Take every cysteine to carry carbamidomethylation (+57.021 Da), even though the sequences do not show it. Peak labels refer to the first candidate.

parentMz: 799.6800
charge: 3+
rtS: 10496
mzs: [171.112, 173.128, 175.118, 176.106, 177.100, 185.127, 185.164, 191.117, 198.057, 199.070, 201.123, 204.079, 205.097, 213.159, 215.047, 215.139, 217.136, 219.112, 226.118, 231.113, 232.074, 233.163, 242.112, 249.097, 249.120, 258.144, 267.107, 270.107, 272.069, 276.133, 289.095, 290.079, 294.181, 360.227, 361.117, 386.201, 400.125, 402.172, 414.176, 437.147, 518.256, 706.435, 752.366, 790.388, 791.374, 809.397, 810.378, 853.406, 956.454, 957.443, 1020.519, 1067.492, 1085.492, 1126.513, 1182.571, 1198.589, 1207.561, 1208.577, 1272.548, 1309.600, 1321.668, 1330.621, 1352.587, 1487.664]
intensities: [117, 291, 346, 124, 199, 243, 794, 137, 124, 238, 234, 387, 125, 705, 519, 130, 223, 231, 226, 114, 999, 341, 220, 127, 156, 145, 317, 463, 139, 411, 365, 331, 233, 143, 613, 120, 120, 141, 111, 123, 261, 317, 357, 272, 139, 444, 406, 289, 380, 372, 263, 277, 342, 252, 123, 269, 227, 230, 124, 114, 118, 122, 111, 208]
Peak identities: y4 at 518.256, y6 at 752.366, y7 at 809.397, y8 at 956.454, y9 at 1085.492, y10 at 1198.589, b2 at 232.074, b3 at 361.117, y2-NH3 at 258.144, y3-H2O at 386.201, y7-H2O at 791.374, y9-H2O at 1067.492, y11-NH3 at 1309.600, a2 at 204.079, int(FAG) at 276.133, int(CEF) at 437.147
Best candidate: ACEFAGFQCQIQ(+0.98)FGPHNEQK
Conf.: highly likely
Alternative assignments: n/a
Modified residues: deamidation on Q12
Molecular formula: C104H149N29O33S2
Precursor mass error: -5.5 ppm
Intensity explained: 31%
Backbone bonds with an ion: 8 of 19
Measured neutral mass: 2396.018 Da

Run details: Material from Homo sapiens was analysed. Conditions of this sample: material: eutopic endometrial stromal cells; clinical group: control (no endometriosis); method: SILAC spike-in standard, Q Exactive LC-MS/MS. Peptides were generated by digestion with trypsin. The spectra were recorded with HCD fragmentation.